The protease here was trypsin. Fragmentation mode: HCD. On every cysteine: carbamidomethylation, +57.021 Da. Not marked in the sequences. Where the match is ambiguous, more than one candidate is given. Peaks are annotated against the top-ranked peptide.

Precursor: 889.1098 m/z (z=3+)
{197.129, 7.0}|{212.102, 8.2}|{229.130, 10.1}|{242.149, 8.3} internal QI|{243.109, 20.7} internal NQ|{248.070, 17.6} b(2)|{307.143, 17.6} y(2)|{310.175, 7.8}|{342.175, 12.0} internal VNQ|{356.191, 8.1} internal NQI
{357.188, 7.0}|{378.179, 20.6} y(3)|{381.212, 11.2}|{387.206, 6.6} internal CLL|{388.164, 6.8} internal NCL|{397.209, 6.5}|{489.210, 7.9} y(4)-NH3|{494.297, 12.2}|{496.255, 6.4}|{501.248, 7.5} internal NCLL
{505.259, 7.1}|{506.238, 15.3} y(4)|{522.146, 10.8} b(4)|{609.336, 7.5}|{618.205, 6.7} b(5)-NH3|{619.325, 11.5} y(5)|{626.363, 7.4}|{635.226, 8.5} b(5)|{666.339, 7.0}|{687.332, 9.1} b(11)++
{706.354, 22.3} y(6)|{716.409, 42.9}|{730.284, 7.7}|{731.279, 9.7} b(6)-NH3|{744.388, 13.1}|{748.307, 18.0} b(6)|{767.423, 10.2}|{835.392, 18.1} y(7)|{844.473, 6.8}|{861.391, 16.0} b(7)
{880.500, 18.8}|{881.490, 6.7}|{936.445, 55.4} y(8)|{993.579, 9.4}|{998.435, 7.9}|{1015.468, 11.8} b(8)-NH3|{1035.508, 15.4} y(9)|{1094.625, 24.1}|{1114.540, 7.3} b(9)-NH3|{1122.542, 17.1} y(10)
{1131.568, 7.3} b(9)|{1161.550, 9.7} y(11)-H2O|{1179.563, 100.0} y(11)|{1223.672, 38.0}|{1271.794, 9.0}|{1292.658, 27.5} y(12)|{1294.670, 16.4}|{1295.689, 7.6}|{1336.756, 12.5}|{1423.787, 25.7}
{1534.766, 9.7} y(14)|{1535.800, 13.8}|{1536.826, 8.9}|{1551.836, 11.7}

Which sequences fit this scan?
SCNCLLLK(carb)VNQIGSVTESLQACK
Reliability: almost certain, 99%
Competing matches: none found